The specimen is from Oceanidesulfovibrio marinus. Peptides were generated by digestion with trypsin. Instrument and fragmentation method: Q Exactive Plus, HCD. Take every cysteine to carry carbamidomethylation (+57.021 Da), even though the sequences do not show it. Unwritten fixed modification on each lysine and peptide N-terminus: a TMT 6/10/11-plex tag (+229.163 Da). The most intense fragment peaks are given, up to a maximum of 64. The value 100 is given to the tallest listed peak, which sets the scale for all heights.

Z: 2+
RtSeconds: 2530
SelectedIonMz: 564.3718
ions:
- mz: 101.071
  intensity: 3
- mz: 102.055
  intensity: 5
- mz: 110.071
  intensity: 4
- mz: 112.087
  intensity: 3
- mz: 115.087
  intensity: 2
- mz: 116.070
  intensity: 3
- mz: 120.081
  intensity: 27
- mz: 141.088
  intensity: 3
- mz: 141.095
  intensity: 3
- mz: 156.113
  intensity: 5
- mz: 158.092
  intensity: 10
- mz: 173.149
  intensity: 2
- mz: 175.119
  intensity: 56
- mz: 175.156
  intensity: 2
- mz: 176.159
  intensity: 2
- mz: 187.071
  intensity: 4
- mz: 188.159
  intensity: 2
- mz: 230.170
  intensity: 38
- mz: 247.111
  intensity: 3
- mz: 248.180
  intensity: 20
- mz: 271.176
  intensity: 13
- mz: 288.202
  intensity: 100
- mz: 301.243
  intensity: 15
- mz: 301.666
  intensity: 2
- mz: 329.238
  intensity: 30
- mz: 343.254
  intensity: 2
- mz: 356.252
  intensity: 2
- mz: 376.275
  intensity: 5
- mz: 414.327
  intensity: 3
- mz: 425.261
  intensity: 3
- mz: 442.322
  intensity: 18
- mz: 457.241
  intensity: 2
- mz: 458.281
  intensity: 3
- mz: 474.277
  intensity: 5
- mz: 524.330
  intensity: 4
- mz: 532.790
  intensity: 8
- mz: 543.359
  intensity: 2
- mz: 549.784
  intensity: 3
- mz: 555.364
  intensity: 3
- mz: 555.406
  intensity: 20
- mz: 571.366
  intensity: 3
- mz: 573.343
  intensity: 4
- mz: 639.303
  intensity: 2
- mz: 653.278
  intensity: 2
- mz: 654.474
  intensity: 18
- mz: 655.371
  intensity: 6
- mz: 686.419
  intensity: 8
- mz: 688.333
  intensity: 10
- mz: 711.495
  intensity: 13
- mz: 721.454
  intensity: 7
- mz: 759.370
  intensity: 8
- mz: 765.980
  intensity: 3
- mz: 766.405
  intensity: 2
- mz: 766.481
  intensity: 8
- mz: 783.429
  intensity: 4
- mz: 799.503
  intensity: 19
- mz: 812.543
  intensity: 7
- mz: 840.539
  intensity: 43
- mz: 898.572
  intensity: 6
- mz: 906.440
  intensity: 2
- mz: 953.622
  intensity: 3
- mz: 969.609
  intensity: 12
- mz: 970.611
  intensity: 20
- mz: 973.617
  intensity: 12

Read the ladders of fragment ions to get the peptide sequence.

The neutral mass calculated from the precursor m/z 564.3718 and charge 2+ is 1126.729 Da.

y-ion ladder, read starting at the C-terminus, from H2O plus a proton (19.018):
y1 175.119: +156.101 = R
y2 288.202: +113.083 = L/I
y(n) 686.419: +398.217 = an unresolved gap
y(n) 799.503: +113.084 = L/I
Subtract the last y ion from the whole peptide (MH+): 328.23 = V with the terminal +229.16

b ions in order from the N-terminus, measured from a proton (1.007):
b1 329.238: +328.231 = V with the terminal +229.16
b2 442.322: +113.084 = L/I
b3 555.406: +113.084 = L/I
b4 654.474: +99.068 = V
b5 711.495: +57.021 = G
b6 840.539: +129.044 = E
b7 953.622: +113.083 = L/I
The gap from the last b ion to the whole peptide (MH+, less water) is 156.10, which corresponds to R

VILVGEIR matches; calculated mass 1126.728 Da. The masses do not tell L from I, so that choice is not read from the ladders.

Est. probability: 99%
Peaks accounted for: 175.119 is y1+ | 288.202 is y2+ | 686.419 is y6+ | 799.503 is y7+ | 329.238 is b1+ | 442.322 is b2+ | 555.406 is b3+ | 654.474 is b4+ | 711.495 is b5+ | 840.539 is b6+ | 953.622 is b7+ | 158.092 is y1-NH3+ | 271.176 is y2-NH3+ | 457.241 is y4-NH3+ | 301.243 is a1+ | 414.327 is a2+ | 812.543 is a6+ | 555.364 is parent-H2O++ | 187.071 is GE internal | 102.055 is E immonium | 112.087 is R-NH3 immonium | 230.170 is cleaved tag